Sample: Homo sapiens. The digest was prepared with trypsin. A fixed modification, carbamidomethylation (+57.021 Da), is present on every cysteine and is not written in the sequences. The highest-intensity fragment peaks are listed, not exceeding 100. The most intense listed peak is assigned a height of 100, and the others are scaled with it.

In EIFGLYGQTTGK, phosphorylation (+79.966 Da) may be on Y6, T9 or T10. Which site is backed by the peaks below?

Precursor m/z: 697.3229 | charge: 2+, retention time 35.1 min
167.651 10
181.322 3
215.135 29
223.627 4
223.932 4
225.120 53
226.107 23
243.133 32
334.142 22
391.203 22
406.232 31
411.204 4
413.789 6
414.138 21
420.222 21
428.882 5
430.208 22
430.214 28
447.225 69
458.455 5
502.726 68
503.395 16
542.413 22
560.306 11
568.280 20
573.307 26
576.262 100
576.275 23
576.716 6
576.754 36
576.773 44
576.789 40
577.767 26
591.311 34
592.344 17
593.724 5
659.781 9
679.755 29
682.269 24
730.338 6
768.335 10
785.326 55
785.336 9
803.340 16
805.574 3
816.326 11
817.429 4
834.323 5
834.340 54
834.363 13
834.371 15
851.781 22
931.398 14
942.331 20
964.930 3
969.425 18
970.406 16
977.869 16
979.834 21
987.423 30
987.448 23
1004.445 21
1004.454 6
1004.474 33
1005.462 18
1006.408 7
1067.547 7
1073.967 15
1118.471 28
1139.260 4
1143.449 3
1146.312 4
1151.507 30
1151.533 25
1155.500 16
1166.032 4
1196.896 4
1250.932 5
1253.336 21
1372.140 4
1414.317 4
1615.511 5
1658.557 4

Modified at Y6: EIFGLY(+79.97)GQTTGK. The ions y4 at 406.232, y6 at 591.311 and b6 at 803.340 fit Y6 and not T9. The evidence from y4 at 406.232, y6 at 591.311 and b6 at 803.340 fits Y6 and not T10.

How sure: very high, 99%
Identified fragments:
* 225.120 = b2-H2O
* 243.133 = b2
* 406.232 = y4
* 447.225 = b4
* 502.726 = y9++
* 560.306 = b5
* 573.307 = y6-H2O
* 576.262 = y10++
* 591.311 = y6
* 785.326 = b6-H2O
* 803.340 = b6
* 816.326 = y7-H2O
* 834.340 = y7
* 970.406 = b8-H2O
* 987.423 = y9-NH3
* 1004.445 = y9
* 1151.507 = y10